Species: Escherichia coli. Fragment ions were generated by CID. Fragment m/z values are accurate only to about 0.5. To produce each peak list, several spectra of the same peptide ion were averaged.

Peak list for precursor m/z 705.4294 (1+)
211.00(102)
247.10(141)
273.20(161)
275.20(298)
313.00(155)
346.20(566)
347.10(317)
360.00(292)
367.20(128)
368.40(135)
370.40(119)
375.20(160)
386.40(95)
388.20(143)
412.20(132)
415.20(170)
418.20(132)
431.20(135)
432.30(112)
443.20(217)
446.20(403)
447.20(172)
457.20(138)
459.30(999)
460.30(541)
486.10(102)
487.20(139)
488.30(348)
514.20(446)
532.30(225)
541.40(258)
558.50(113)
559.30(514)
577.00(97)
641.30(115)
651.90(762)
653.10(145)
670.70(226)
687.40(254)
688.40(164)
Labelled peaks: 275.20 -> y3, 346.20 -> y4, 459.30 -> y5, 247.10 -> b2, 431.20 -> b4, 488.30 -> b5, 559.30 -> b6, 687.40 -> p-18
Best candidate: FVLAGAK (prob. 0.85) / FVALGAK (prob. 0.15)
Different peptides fit this precursor.
Theoretical neutral mass: 704.4221 Da | Intensity explained: 33% | Cleavages seen: 5 of 6 | Protein: Dipeptidyl carboxypeptidase (dcp, P24171) | Position in protein: 143-149